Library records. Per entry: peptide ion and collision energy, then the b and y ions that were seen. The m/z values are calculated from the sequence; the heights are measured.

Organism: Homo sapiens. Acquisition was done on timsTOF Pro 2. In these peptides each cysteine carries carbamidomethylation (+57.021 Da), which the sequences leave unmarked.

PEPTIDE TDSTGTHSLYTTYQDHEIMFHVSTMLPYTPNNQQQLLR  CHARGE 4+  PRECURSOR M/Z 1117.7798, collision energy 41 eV
  401.287;166 "y3"
  529.346;348 "y4"
  555.804;636 "y9²⁺"
  563.231;283 "b6"
  606.328;610 "y10²⁺"
  657.404;380 "y5"
  700.290;332 "b7"
  736.386;1000 "y12²⁺"
  785.463;300 "y6"
  792.928;310 "y13²⁺"
  899.506;294 "y7"
  900.406;374 "b9"
  904.890;385 "b16²⁺"
  952.488;219 "y16²⁺"
  969.411;326 "b17²⁺"
  1013.549;262 "y8"
  1063.469;417 "b10"
  1091.473;208 "b19²⁺"
  1110.601;995 "y9"
  1165.008;471 "b20²⁺"
  1211.649;203 "y10"
  1233.537;225 "b21²⁺"
  1283.071;332 "b22²⁺"
  1374.712;102 "y11"
  1471.765;262 "y12"
  1499.173;353 "b26²⁺"

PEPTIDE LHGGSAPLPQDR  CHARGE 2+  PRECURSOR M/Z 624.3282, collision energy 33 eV
  251.150;93 "b2"
  290.146;27 "y2"
  308.172;74 "b3"
  365.193;49 "b4"
  418.204;30 "y3"
  452.225;21 "b5"
  515.257;118 "y4"
  523.262;154 "b6"
  620.315;46 "b7"
  628.341;23 "y5"
  725.394;380 "y6"
  733.399;69 "b8"
  796.431;196 "y7"
  830.452;13 "b9"
  883.463;199 "y8"
  940.485;182 "y9"
  958.510;22 "b10"
  997.506;1000 "y10"
  1073.537;38 "b11"
  1134.565;23 "y11"

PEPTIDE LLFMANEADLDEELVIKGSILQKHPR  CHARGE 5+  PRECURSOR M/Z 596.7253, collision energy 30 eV
  272.172;659 "y2"
  374.244;516 "b3"
  409.231;428 "y3"
  446.280;730 "y7²⁺"
  505.284;444 "b4"
  518.307;984 "y9²⁺"
  537.326;595 "y4"
  576.321;580 "b5"
  582.354;675 "y10²⁺"
  638.896;571 "y11²⁺"
  665.384;167 "y5"
  688.430;841 "y12²⁺"
  690.364;206 "b6"
  744.972;770 "y13²⁺"
  778.468;619 "y6"
  809.494;1000 "y14²⁺"
  819.407;349 "b7"
  874.015;484 "y15²⁺"
  891.552;413 "y7"
  931.528;675 "y16²⁺"
  978.584;79 "y8"
  988.070;95 "y17²⁺"
  1005.471;246 "b9"
  1035.606;79 "y9"
  1081.102;484 "y19²⁺"
  1163.701;714 "y10"
  1375.853;365 "y12"

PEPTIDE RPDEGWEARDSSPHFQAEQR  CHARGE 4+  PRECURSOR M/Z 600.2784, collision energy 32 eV
  303.178;186 "y2"
  369.188;42 "b3"
  371.169;103 "b6²⁺"
  389.696;85 "y6²⁺"
  432.220;81 "y3"
  435.691;89 "b7²⁺"
  458.225;61 "y7²⁺"
  498.231;141 "b4"
  503.257;468 "y4"
  506.752;129 "y8²⁺"
  555.252;103 "b5"
  593.784;62 "y10²⁺"
  606.773;125 "b10²⁺"
  631.316;1000 "y5"
  650.289;237 "b11²⁺"
  651.297;123 "y11²⁺"
  693.805;941 "b12²⁺"
  729.348;72 "y12²⁺"
  741.331;77 "b6"
  742.332;116 "b13²⁺"
  778.384;708 "y6"
  810.861;190 "b14²⁺"
  829.388;80 "y14²⁺"
  870.374;205 "b7"
  884.395;159 "b15²⁺"
  915.443;107 "y7"
  922.427;81 "y15²⁺"
  941.411;83 "b8"
  950.938;85 "y16²⁺"
  983.943;87 "b17²⁺"
  1012.496;15 "y8"
  1015.459;167 "y17²⁺"
  1048.464;78 "b18²⁺"
  1072.973;71 "y18²⁺"
  1099.528;51 "y9"
  1121.499;93 "y19²⁺"
  1212.539;75 "b10"
  1301.587;70 "y11"

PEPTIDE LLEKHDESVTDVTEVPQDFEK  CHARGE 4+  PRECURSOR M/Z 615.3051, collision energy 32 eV
  382.185;602 "y6²⁺"
  433.224;407 "b7²⁺"
  484.313;208 "b4"
  526.275;288 "b9²⁺"
  538.251;226 "y4"
  621.372;89 "b5"
  634.312;487 "b11²⁺"
  666.309;288 "y5"
  763.362;1000 "y6"
  862.430;93 "y7"
  865.441;327 "b7"
  991.473;230 "y8"
  1051.542;442 "b9"
  1092.521;212 "y9"
  1152.589;226 "b10"

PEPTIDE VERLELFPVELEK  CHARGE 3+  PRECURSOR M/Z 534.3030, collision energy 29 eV
  276.155;380 "y2"
  314.177;629 "b5²⁺"
  357.705;633 "y6²⁺"
  385.219;335 "b3"
  389.239;145 "y3"
  431.239;226 "y7²⁺"
  498.303;235 "b4"
  518.282;317 "y4"
  542.313;181 "b9²⁺"
  617.350;317 "y5"
  627.346;1000 "b5"
  714.403;855 "y6"
  740.430;950 "b6"
  861.472;131 "y7"
  887.499;348 "b7"

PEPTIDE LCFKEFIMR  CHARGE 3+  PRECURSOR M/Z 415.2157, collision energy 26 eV
  274.122;510 "b2"
  306.159;343 "y2"
  419.243;790 "y3"
  565.778;448 "y8²⁺"
  566.312;385 "y4"
  695.354;713 "y5"
  823.449;1000 "y6"
  970.518;469 "y7"